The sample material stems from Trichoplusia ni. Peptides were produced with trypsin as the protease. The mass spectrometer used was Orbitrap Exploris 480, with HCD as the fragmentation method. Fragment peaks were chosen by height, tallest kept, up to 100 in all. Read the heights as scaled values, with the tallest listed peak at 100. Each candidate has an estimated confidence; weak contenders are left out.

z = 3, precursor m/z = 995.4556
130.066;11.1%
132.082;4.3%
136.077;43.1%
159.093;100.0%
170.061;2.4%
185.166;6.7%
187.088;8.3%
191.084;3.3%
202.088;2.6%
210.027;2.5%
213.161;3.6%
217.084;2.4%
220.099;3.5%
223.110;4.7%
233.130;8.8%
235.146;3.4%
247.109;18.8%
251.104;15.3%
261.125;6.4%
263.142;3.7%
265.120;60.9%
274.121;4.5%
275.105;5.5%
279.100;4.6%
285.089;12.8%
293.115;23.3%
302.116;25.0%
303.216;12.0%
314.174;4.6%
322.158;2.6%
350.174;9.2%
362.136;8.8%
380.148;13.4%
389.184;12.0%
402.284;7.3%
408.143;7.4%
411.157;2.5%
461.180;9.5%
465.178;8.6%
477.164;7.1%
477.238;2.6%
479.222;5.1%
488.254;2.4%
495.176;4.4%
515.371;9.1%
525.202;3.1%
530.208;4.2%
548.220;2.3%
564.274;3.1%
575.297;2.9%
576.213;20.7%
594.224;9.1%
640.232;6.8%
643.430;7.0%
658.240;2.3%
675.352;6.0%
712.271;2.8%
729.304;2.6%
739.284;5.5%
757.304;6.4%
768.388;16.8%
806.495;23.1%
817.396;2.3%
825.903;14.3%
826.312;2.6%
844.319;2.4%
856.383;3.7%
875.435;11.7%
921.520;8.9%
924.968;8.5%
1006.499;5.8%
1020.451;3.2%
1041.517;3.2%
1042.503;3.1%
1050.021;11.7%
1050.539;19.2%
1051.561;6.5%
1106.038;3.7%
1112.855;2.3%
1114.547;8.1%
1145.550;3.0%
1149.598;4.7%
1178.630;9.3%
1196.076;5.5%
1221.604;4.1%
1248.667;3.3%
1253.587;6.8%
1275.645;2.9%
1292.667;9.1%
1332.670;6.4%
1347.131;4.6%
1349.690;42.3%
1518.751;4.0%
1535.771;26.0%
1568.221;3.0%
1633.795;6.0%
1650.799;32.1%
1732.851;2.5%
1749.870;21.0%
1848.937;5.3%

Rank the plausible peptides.
EYWDYESYVVDWGNQEDYQLVRK
Certainty: 90%

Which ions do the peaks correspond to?
136.077: Imm-Y
159.093: Imm-W
185.166: internal LV-28
213.161: internal LV
217.084: internal ES
223.110: internal SY-28
235.146: internal YV-28
251.104: internal SY
263.142: internal YV
265.120: a2
274.121: internal WD-28
275.105: b2-18
279.100: internal DY
293.115: b2
302.116: internal WD
303.216: y2
314.174: internal VVD
350.174: internal SYV
362.136: internal YES-18
380.148: internal YES
402.284: y3
408.143: internal DYE
465.178: internal YWD
477.238: internal YVVD
495.176: internal DYES
515.371: y4
576.213: b4-18
594.224: b4
643.430: y5
675.352: y11^2+
739.284: b5-18
768.388: y12^2+
806.495: y6
817.396: y13-17^2+
825.903: y13^2+
875.435: y14^2+
921.520: y7
924.968: y15^2+
1006.499: y16^2+
1050.021: y17^2+
1106.038: y18-17^2+
1114.547: y18^2+
1178.630: y9
1196.076: y19^2+
1253.587: y20^2+
1275.645: y10-17
1292.667: y10
1332.670: y11-17
1349.690: y11
1518.751: y12-17
1535.771: y12
1650.799: y13
1732.851: y14-17
1749.870: y14
1848.937: y15

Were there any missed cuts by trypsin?
1 skipped, after R22.

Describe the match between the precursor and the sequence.
Using the theoretical m/z of 995.4506, one obtains an error of +5.0 ppm.

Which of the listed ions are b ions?
b2 and b4.